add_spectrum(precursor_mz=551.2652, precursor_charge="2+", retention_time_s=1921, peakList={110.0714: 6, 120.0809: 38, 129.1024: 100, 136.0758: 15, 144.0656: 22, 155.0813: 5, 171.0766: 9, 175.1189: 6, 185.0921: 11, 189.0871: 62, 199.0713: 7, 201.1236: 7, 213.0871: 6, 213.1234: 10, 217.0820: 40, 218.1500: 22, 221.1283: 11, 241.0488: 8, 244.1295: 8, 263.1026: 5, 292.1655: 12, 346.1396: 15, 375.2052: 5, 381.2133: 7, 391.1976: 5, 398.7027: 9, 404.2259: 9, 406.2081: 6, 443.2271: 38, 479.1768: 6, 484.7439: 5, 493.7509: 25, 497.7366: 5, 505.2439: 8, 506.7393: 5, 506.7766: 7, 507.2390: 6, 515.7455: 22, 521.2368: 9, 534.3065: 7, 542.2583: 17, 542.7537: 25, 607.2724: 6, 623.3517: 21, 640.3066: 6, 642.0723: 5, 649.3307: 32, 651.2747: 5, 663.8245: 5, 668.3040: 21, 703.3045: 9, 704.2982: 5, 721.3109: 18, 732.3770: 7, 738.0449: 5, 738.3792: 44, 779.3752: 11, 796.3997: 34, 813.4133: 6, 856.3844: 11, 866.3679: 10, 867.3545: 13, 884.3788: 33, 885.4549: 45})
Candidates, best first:
  DTFDKNYKA | 0.99
Formula: C49H72N12O17
Calculated mass: 1100.5138 Da
Intensity explained: 61%
Bonds covered: 8 of 8
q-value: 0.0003
From protein: Ras-related protein Rab-34 (RAB34, Q9BZG1)
Residues the ladder does not order: none
Fragment matches:
120.0809	Imm-F
136.0758	Imm-Y
189.0871	a2
199.0713	b2-H2O
201.1236	y2-NH3
217.0820	b2
218.1500	y2
244.1295	internal DK
263.1026	internal FD
292.1655	internal YK
346.1396	b3-H2O
381.2133	y3
391.1976	internal FDK
406.2081	internal KNY
443.2271	y7++
479.1768	b4
484.7439	y8-H2O++
493.7509	y8++
497.7366	b8-H2O++
505.2439	internal FDKN
506.7393	b8++
507.2390	b8++ isotope
521.2368	internal DKNY
534.3065	internal KNYK
542.2583	precursor-H2O++
542.7537	precursor-NH3++
607.2724	b5
623.3517	y5
703.3045	b6-H2O
721.3109	b6
738.3792	y6
856.3844	a7
866.3679	b7-H2O
867.3545	b7-NH3
884.3788	b7
885.4549	y7

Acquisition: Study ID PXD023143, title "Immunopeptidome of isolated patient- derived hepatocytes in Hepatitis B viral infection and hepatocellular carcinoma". The sample was sourced from Homo sapiens. Conditions of this sample: extract: HLA-I bound peptides (immunoprecipitation). Peptides analyzed as is, no protease digest. Instrument and fragmentation method: Orbitrap Fusion Lumos, HCD.